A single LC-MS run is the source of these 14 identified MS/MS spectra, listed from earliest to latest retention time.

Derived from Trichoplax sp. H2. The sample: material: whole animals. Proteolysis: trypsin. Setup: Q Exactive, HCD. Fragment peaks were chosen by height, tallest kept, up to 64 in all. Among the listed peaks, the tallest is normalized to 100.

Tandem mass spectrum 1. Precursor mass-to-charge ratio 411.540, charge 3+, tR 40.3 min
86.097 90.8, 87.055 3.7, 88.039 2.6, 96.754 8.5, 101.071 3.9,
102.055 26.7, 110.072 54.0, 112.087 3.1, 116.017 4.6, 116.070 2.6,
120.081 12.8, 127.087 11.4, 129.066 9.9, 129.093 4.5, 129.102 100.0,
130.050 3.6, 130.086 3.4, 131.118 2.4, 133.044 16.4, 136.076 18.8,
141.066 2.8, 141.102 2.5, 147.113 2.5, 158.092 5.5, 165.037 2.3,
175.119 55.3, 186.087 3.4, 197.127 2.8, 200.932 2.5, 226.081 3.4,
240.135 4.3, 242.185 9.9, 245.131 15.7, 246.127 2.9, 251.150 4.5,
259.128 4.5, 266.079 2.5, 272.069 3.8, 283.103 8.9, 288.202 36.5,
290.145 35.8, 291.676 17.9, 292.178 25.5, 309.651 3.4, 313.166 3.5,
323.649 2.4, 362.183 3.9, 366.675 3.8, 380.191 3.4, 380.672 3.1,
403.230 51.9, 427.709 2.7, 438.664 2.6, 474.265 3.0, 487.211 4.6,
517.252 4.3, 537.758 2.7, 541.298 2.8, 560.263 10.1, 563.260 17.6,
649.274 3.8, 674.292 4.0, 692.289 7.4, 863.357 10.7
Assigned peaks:
mz,ion
175.119,y1 +R
290.145,y2 +D
403.230,y3 +L
563.260,y4 +C(+57.02)
863.357,y7 +GNE
560.263,y9²⁺ +KQ
242.185,b2 +LK
158.092,y1-NH3
674.292,y5-H2O
487.211,y8-H2O²⁺
86.097,imm L/I
87.055,imm N
88.039,imm D
101.071,imm Q
102.055,imm E
112.087,imm R-NH3
133.044,imm C(cam)
Putative peptide: LKQGNEC(+57.02)LDR
Assignment confidence: 99%
Modified residues: carbamidomethylation on C7; Observed mass: 1231.598 Da; Residues whose order the peaks leave open: G4-E6

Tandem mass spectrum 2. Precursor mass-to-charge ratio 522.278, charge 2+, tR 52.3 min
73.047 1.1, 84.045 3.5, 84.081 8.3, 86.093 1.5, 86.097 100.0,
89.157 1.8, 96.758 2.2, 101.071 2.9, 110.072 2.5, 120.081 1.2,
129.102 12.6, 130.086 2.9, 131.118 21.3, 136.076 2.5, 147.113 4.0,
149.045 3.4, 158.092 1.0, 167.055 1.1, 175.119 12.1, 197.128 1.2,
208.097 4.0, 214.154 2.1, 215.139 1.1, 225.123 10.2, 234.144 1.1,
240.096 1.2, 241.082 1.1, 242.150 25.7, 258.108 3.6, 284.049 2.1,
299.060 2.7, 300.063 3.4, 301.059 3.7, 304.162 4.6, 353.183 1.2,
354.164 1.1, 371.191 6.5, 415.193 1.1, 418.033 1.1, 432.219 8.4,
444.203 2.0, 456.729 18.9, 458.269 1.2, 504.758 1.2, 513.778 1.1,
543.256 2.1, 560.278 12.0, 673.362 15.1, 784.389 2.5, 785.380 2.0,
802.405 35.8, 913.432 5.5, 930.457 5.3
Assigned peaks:
mz,ion
175.119,y1 +R
304.162,y2 +E
432.219,y3 +Q
560.278,y4 +Q
673.362,y5 +L
802.405,y6 +E
930.457,y7 +Q
242.150,b2 +IQ
371.191,b3 +E
158.092,y1-NH3
415.193,y3-NH3
543.256,y4-NH3
784.389,y6-H2O
785.380,y6-NH3
913.432,y7-NH3
456.729,y7-H2O²⁺
225.123,b2-NH3
353.183,b3-H2O
354.164,b3-NH3
214.154,a2
240.096,int. QE-H2O
258.108,int. QE
84.045,imm E-H2O
86.097,imm L/I
101.071,imm Q
Putative peptide: IQELQQER
Assignment confidence: 99%
Modified residues: none; Observed mass: 1042.541 Da; Residues whose order the peaks leave open: none

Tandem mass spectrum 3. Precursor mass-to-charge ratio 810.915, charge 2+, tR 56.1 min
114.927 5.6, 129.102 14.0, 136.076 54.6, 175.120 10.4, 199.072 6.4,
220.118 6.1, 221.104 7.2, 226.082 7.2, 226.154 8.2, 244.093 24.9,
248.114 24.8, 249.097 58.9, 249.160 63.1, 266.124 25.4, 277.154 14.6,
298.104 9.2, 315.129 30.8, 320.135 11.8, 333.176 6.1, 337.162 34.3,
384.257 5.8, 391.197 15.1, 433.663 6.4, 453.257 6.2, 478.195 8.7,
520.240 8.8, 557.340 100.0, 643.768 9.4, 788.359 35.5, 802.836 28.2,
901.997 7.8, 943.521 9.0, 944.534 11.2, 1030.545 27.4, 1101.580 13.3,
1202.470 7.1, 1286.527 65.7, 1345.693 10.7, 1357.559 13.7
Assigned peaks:
mz,ion
557.340,y5
943.521,y9
1030.545,y10 +S
1101.580,y11 +A
277.154,b2 +YI
391.197,b3 +N
520.240,b4 +E
129.102,y1-H2O
249.160,a2
315.129,int. NEA
136.076,imm Y
Putative peptide: YINEASGTEVPKGQK
Assignment confidence: 90%
Modified residues: none; Observed mass: 1619.815 Da; Residues whose order the peaks leave open: Y1-I2, G7-V10, P11-K15

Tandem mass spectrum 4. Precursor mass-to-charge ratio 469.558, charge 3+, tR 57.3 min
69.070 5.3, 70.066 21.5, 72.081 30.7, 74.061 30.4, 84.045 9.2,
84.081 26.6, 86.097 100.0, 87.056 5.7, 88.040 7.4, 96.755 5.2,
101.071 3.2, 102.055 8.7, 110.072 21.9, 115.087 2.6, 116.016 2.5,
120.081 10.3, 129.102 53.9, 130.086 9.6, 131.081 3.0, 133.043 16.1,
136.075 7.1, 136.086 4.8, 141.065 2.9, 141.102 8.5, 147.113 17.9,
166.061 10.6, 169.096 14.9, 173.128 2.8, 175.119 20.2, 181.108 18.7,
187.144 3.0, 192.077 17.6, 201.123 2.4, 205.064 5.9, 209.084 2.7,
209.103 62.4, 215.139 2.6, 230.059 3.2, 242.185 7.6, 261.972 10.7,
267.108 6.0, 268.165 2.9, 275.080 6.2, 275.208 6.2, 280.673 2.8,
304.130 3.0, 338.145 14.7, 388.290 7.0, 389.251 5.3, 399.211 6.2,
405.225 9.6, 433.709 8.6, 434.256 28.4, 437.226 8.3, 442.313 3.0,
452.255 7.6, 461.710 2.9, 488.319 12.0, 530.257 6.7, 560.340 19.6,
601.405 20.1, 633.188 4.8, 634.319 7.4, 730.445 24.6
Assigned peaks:
mz,ion
147.113,y1 +K
74.061,y1²⁺
275.208,y2 +K
388.290,y3 +L
560.340,y5 +GD
280.673,y5²⁺
275.080,b2 +C(+57.02)N
633.188,b5 +END
129.102,y1-H2O
130.086,y1-NH3
133.043,a1
84.045,imm E-H2O
84.081,imm K-NH3
86.097,imm L/I
87.056,imm N
88.040,imm D
102.055,imm E
Putative peptide: C(+57.02)NENDTIGDLKK
Assignment confidence: 99%
Modified residues: carbamidomethylation on C1; Observed mass: 1405.652 Da; Residues whose order the peaks leave open: C1-N2, E3-D5, T6-I7, G8-D9
Apparently also in the isolation window: AHEIVLTR [z=2] - y1 175.119, b2 209.103, b3 338.145, y3 389.251, y4 488.319, y5 601.405, y6 730.445

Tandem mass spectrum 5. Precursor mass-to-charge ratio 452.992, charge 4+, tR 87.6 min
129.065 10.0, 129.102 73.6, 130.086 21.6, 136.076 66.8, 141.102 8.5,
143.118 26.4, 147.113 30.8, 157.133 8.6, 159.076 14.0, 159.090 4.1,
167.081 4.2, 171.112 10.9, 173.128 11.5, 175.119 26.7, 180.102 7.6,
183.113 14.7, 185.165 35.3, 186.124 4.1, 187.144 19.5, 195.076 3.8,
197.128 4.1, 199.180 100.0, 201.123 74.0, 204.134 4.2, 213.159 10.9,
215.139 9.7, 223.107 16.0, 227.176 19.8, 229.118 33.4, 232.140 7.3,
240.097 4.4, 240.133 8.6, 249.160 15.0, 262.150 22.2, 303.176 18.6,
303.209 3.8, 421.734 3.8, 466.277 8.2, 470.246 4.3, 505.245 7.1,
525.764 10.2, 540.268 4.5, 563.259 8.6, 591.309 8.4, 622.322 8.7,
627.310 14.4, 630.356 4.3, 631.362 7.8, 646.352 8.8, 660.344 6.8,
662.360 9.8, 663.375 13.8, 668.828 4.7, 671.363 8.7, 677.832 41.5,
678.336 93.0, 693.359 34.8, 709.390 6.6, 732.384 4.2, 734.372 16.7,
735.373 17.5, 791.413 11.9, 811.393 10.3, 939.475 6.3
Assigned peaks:
mz,ion
147.113,y1 +K
303.209,y2 +R
466.277,y3 +Y
811.393,y6 +SEE
470.246,y7²⁺ +K
627.310,y10²⁺ +GEQ
677.832,y11²⁺ +T
734.372,y12²⁺ +I
229.118,b2 +ID
129.102,y1-H2O
130.086,y1-NH3
525.764,y8-NH3²⁺
668.828,y11-H2O²⁺
201.123,a2
136.076,imm Y
Putative peptide: IDLITGEQKSEEYRK
Assignment confidence: 99%
Modified residues: none; Observed mass: 1807.939 Da; Residues whose order the peaks leave open: I1-D2, G6-Q8, S10-E12

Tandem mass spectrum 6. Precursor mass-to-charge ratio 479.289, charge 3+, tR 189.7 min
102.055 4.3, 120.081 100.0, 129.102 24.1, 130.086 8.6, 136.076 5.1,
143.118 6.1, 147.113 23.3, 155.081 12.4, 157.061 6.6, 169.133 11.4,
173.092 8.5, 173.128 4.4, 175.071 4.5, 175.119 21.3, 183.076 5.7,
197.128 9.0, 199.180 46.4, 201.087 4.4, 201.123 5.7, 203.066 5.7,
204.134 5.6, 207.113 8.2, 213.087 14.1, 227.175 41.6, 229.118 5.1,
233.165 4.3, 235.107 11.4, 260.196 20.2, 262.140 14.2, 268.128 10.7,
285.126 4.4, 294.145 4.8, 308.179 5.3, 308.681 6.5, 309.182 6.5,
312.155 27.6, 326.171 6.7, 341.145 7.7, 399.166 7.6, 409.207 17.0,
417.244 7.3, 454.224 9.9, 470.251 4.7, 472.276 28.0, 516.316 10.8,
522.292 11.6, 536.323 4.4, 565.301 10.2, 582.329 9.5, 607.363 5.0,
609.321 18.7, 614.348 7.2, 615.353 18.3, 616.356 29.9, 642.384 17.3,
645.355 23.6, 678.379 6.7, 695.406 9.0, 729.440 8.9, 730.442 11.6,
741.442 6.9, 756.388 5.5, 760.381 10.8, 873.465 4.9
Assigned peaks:
mz,ion
147.113,y1 +K
260.196,y2 +I
472.276,y4 +PD
642.384,y6 +AV
741.442,y7 +V
582.329,b5
695.406,b6 +I
129.102,y1-H2O
130.086,y1-NH3
565.301,b5-NH3
678.379,b6-NH3
102.055,imm E
Putative peptide: KLPENIVAVPDIK
Assignment confidence: 99%
Modified residues: none; Observed mass: 1434.845 Da; Residues whose order the peaks leave open: K1-N5, A8-V9, P10-D11

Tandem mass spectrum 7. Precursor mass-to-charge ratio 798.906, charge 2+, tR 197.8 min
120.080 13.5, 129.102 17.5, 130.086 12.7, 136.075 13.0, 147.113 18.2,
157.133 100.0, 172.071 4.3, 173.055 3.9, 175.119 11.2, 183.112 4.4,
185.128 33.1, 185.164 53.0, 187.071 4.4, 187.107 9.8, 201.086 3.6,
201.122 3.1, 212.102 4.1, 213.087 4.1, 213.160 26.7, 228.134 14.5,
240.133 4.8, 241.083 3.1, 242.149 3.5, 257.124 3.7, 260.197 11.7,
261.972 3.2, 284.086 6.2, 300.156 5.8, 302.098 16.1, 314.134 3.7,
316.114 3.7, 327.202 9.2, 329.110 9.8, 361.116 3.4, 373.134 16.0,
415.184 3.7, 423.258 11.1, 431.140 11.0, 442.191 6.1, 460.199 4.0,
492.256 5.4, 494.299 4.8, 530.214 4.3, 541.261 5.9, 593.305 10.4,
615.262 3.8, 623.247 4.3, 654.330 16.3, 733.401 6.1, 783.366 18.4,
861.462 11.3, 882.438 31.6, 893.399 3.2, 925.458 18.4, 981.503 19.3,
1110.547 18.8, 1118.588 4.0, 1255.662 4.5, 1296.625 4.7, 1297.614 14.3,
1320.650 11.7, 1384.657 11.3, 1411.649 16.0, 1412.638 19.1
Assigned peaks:
mz,ion
175.119,y1 +R
492.256,y4 +GLM(+15.99)
593.305,y5 +T
925.458,y8 +QGF
1297.614,y12
1384.657,y13 +S
213.160,b2 +IV
733.401,y7-CH4SO
861.462,y8-CH4SO
1118.588,y11-CH4SO
1320.650,y13-CH4SO
541.261,b6-H2O
185.164,a2
120.080,imm F
Putative peptide: IVSDGSIQGFTGLM(+15.99)R
Assignment confidence: 90%
Modified residues: oxidation on M14; Observed mass: 1595.797 Da; Residues whose order the peaks leave open: I1-V2, D4-I7, Q8-F10, G12-M14

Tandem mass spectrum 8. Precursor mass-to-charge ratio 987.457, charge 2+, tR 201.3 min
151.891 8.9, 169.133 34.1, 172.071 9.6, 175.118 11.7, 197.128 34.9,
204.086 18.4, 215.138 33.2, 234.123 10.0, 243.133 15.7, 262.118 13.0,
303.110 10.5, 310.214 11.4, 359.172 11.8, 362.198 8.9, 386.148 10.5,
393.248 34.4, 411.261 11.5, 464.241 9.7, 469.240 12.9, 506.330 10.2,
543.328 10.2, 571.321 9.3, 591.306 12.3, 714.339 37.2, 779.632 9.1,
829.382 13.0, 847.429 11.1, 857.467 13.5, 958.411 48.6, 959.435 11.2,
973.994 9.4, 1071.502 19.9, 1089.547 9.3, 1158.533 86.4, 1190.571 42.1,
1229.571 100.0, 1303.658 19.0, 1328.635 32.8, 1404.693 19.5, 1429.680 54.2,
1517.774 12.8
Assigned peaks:
mz,ion
175.118,y1 +R
464.241,y4 +STT
714.339,y6 +YS
829.382,y7 +D
958.411,y8 +E
1071.502,y9 +I
1158.533,y10 +S
1229.571,y11 +A
1328.635,y12 +V
1429.680,y13 +T
243.133,b2 +LE
215.138,a2
172.071,int. NG
303.110,int. NGM
Putative peptide: LENGMTVASIEDYSSTTR
Assignment confidence: 99%
Modified residues: none; Observed mass: 1972.899 Da; Residues whose order the peaks leave open: L1-E2, N3-M5, Y13-S14, S15-T17
Apparently also in the isolation window: NFPVITITNQGAQGTASQK [z=2] - b2 262.118, b3 359.172, b5 571.321, y6 591.306, y9 847.429, y12 1190.571, y13 1303.658

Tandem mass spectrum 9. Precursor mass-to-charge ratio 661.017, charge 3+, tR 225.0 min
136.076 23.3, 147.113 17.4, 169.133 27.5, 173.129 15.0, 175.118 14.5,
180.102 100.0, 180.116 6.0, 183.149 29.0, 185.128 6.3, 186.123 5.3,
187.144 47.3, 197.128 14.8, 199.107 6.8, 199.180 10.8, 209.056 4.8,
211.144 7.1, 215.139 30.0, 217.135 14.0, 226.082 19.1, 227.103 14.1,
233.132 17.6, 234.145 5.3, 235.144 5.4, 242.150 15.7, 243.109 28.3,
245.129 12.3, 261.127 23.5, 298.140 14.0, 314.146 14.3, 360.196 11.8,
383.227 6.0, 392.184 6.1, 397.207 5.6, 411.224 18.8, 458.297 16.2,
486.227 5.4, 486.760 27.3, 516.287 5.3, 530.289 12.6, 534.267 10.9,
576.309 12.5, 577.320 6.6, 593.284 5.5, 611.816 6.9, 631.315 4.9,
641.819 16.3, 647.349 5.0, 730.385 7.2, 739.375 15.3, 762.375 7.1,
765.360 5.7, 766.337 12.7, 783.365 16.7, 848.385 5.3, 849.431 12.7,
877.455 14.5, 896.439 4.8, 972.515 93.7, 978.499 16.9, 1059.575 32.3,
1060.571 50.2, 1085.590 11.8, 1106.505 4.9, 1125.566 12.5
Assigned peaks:
mz,ion
147.113,y1 +K
234.145,y2 +S
397.207,y3 +Y
199.107,y3²⁺
534.267,y4 +H
647.349,y5 +I
762.375,y6 +D
972.515,y8 +PI
486.760,y8²⁺
1085.590,y9 +I
243.109,b2 +NQ
314.146,b3 +A
486.227,b5 +AT
783.365,b8 +PEA
896.439,b9 +I
226.082,b2-NH3
765.360,b8-H2O
766.337,b8-NH3
298.140,int. PEA
411.224,int. PEAI
576.309,int. PIDIH
739.375,int. PIDIHY
136.076,imm Y
Putative peptide: NQAATPEAIIPIDIHYSK
Assignment confidence: 99%
Modified residues: none; Observed mass: 1980.029 Da; Residues whose order the peaks leave open: N1-Q2, A4-T5, P6-A8, P11-I12
Apparently also in the isolation window: VPFTFVDVGGQR [z=2] - y1 175.118, b2 197.128, y3 360.196, y5 516.287, y6 631.315, y7 730.385, y8 877.455, y9 978.499, y10 1125.566

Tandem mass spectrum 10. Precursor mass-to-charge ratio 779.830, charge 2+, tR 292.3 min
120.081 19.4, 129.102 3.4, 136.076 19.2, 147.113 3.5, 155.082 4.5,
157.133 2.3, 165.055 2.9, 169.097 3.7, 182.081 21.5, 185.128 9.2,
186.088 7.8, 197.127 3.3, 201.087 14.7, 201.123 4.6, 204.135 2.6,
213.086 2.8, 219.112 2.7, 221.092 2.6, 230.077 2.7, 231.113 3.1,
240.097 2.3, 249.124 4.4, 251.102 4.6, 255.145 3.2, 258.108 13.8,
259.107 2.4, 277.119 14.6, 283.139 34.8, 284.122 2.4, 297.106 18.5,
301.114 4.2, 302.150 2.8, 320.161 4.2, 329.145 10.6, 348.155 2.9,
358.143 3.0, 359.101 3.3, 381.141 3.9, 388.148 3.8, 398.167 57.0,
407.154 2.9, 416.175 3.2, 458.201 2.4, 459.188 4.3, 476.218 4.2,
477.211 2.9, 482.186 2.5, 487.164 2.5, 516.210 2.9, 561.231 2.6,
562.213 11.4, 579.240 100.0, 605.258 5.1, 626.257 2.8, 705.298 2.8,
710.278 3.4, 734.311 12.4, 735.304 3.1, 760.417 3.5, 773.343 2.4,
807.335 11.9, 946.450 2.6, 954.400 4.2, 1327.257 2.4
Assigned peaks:
mz,ion
182.081,y1 +Y
297.106,y2 +D
482.186,y4 +GQ
579.240,y5 +P
710.278,y6 +M
807.335,y7 +P
954.400,y8 +F
277.119,b2 +EF
348.155,b3 +A
605.258,b5 +EQ
407.154,y3-H2O
561.231,y5-H2O
562.213,y5-NH3
259.107,b2-H2O
459.188,b4-H2O
734.311,b6-H2O
735.304,b6-NH3
249.124,a2
320.161,a3
155.082,int. PG
186.088,int. GQ
201.087,int. AE
219.112,int. FA
240.097,int. EQ-H2O
258.108,int. EQ
283.139,int. PGQ
301.114,int. GQD
329.145,int. AEQ
398.167,int. PGQD
626.257,int. PMPGQD
120.081,imm F
136.076,imm Y
Putative peptide: EFAEQFPMPGQDY
Assignment confidence: 98%
Modified residues: none; Observed mass: 1557.645 Da; Residues whose order the peaks leave open: E1-F2, E4-Q5, G10-Q11

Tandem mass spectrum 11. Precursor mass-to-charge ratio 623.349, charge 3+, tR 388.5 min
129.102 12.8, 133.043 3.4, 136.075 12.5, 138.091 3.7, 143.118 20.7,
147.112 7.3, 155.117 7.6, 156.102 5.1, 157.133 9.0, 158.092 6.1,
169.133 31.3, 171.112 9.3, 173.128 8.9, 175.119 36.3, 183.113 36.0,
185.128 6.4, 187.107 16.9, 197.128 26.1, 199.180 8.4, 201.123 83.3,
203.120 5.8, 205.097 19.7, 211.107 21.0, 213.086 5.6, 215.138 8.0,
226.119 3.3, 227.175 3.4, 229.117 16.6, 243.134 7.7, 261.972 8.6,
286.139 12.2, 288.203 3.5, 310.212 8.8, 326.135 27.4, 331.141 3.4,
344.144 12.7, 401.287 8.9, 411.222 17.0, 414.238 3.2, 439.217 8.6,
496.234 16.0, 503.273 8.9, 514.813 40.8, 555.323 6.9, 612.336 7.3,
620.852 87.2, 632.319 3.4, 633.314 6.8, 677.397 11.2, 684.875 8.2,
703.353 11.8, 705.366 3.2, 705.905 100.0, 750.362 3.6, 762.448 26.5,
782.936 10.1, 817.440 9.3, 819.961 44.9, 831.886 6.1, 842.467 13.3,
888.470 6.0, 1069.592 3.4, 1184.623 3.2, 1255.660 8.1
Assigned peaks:
mz,ion
147.112,y1 +K
555.323,y5
842.467,y8 +SSI
1069.592,y11 +GGI
1184.623,y12 +D
1255.660,y13 +A
684.875,y14²⁺ +I
782.936,y16²⁺ +PV
205.097,b2 +FG
129.102,y1-H2O
Putative peptide: FGVPVIADGGISSIGHITK
Assignment confidence: 90%
Close rivals: EVDIGIPDATGRLEILR as its M+1 isotope, probability 5%
Different peptides fit this precursor.
Modified residues: none; Observed mass: 1867.025 Da; Residues whose order the peaks leave open: F1-G2, P4-V5, G9-I11, S12-I14, G15-T18

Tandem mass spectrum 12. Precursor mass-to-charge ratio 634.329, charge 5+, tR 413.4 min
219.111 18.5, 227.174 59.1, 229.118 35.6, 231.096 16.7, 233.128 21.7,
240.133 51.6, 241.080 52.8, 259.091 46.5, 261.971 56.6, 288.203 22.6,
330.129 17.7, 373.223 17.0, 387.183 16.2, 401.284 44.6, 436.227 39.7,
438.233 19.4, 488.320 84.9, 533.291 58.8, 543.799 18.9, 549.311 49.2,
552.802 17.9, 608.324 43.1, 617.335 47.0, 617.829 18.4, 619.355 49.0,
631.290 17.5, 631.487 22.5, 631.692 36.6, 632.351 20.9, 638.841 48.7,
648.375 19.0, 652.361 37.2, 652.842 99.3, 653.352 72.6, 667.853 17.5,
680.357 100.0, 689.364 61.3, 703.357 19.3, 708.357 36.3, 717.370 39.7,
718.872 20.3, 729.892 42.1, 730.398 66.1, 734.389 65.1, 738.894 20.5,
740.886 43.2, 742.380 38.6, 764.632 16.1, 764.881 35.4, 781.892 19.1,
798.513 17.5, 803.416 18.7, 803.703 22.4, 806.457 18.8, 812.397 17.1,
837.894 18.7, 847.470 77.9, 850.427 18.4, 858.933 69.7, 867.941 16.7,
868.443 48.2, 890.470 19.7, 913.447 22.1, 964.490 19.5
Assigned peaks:
mz,ion
288.203,y2 +LR
401.284,y3 +I
488.320,y4 +S
619.355,y5 +M
734.389,y6 +D
847.470,y7 +L
552.802,y9²⁺ +EK
617.335,y10²⁺ +E
652.842,y11²⁺ +A
717.370,y12²⁺ +E
781.892,y13²⁺ +E
436.227,b4
549.311,b5 +L
648.375,b6 +V
638.841,b11²⁺
689.364,b12²⁺ +T
738.894,b13²⁺ +V
803.416,b14²⁺ +E
867.941,b15²⁺ +E
850.427,b22³⁺
543.799,y9-H2O²⁺
608.324,y10-H2O²⁺
708.357,y12-H2O²⁺
837.894,y14-NH3²⁺
680.357,b12-H2O²⁺
729.892,b13-H2O²⁺
730.398,b13-NH3²⁺
858.933,b15-H2O²⁺
227.174,int. IL
229.118,int. VE
231.096,int. EE-CO
241.080,int. EE-H2O
259.091,int. EE
330.129,int. EEA
387.183,int. EEK
Putative peptide: IANHLVSLYHQTVEEEAEEKLDMSILR
Assignment confidence: 99%
Modified residues: none; Observed mass: 3166.609 Da; Residues whose order the peaks leave open: I1-H4, S7-Q11, E19-K20, L26-R27

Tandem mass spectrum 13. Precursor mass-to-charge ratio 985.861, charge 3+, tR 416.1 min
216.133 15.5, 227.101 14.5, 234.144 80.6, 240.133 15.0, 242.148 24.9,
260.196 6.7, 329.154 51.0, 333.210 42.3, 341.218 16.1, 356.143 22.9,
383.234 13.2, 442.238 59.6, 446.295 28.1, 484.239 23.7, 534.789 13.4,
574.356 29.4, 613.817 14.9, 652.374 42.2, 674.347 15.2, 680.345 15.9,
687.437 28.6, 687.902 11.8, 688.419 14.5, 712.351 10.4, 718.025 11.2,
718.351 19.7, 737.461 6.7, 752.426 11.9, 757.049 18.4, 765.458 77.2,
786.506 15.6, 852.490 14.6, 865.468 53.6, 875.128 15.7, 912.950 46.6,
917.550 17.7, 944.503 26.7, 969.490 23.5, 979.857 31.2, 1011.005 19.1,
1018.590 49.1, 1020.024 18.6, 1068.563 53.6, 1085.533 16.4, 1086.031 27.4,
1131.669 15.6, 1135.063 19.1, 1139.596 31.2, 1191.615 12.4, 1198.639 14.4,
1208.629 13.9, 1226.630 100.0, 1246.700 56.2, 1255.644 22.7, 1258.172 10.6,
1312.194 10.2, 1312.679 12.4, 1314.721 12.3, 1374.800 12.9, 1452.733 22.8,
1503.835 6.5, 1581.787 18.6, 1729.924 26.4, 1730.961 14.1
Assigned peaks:
mz,ion
234.144,y2 +SK
333.210,y3 +V
446.295,y4 +L
574.356,y5 +Q
687.437,y6 +I
786.506,y7 +V
917.550,y8 +M
1018.590,y9 +T
1131.669,y10 +I
1246.700,y11 +D
1374.800,y12 +K
687.902,y12²⁺
1503.835,y13 +E
752.426,y13²⁺
1729.924,y15 +PE
865.468,y15²⁺
944.503,y17²⁺ +AS
329.154,b3 +RGD
442.238,b4 +I
652.374,b6 +PL
765.458,b7 +I
383.234,b7²⁺
852.490,b8 +S
1068.563,b10 +TD
534.789,b10²⁺
1139.596,b11 +A
1226.630,b12 +S
613.817,b12²⁺
1452.733,b14 +PE
1581.787,b15 +E
912.950,b17²⁺ +KD
969.490,b18²⁺ +I
1020.024,b19²⁺ +T
1085.533,b20²⁺ +M
1135.063,b21²⁺ +V
1191.615,b22²⁺ +I
1255.644,b23²⁺ +Q
1312.194,b24²⁺ +L
216.133,y2-H2O
1208.629,b12-H2O
718.351,b14-NH3²⁺
1011.005,b19-H2O²⁺
737.461,a7
1198.639,a12
979.857,p-H2O³⁺
227.101,int. PE
242.148,int. IQ
341.218,int. VIQ
356.143,int. PEE
484.239,int. PEEK
712.351,int. PEEKDI
1086.031,b20²⁺ M+1
Putative peptide: RGDIPLISTDASPEEKDITMVIQLVSK
Assignment confidence: 99%
Modified residues: none; Observed mass: 2954.561 Da; Residues whose order the peaks leave open: R1-D3, P5-L6, T9-D10, P13-E14, S26-K27

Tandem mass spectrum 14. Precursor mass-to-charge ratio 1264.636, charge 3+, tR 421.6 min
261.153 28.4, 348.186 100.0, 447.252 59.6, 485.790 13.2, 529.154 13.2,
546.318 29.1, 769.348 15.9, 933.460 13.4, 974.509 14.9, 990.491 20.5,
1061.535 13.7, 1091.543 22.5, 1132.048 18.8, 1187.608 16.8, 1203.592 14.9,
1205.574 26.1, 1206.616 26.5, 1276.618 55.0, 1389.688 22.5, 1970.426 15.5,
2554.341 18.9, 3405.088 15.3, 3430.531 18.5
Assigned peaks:
mz,ion
261.153,y3 +GGK
348.186,y4 +S
447.252,y5 +V
546.318,y6 +V
933.460,y9 +C(+57.02)NI
990.491,y10 +G
1091.543,y11 +T
1205.574,y12 +N
1276.618,y13 +A
1389.688,y14 +I
Putative peptide: SADELLEFSKGEETILEAQIQAIANTGC(+57.02)NIVVSGGK
Assignment confidence: 90%
Modified residues: carbamidomethylation on C28; Observed mass: 3790.886 Da; Residues whose order the peaks leave open: S1-A22, C28-I30, G34-K36